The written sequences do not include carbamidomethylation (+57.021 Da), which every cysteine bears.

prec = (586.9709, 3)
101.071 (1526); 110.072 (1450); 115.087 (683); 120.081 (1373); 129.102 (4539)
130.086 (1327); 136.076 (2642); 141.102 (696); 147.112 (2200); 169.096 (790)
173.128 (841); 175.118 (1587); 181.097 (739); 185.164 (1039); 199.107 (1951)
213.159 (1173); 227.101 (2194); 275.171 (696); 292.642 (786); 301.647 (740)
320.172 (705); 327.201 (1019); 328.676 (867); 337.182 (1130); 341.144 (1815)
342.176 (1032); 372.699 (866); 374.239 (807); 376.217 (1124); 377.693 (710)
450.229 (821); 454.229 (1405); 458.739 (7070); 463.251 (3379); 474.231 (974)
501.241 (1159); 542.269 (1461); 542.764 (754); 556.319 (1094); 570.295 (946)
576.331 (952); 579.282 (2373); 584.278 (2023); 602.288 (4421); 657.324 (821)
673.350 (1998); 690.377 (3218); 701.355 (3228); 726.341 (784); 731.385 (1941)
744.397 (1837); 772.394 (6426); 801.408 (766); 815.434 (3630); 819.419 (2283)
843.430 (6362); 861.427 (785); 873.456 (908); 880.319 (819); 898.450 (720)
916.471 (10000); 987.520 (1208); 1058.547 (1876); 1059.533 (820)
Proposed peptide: SREQTVAAPENISTQK
Confidence: secure
Other possibilities: nothing close
Modified residues: none | Formula: C72H123N23O28 | Calculated mass: 1757.8908 Da | Mass error: +0.0 ppm
Fragment ions: 147.11: y1; 275.17: y2; 376.22: y3; 463.25: y4; 576.33: y5; 690.38: y6; 819.42: y7; 916.47: y8; 458.74: y8++; 1058.55: y10; 501.24: b4; 602.29: b5; 301.65: b5++; 701.36: b6; 772.39: b7; 843.43: b8; 129.10: y1-H2O; 130.09: y1-NH3; 673.35: y6-NH3; 337.18: y6-NH3++; 801.41: y7-H2O; 450.23: y8-NH3++; 584.28: b5-H2O; 292.64: b5-H2O++; 342.18: b6-H2O++; 377.69: b7-H2O++; 744.40: a7; 815.43: a8; 141.10: int AP-CO; 169.10: int AP; 199.11: int PE-CO; 227.10: int PE; 341.14: int PEN; 454.23: int PENI; 101.07: immonium Q

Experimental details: The sample is from Homo sapiens. Proteolysis: trypsin. How were the ions fragmented? By HCD.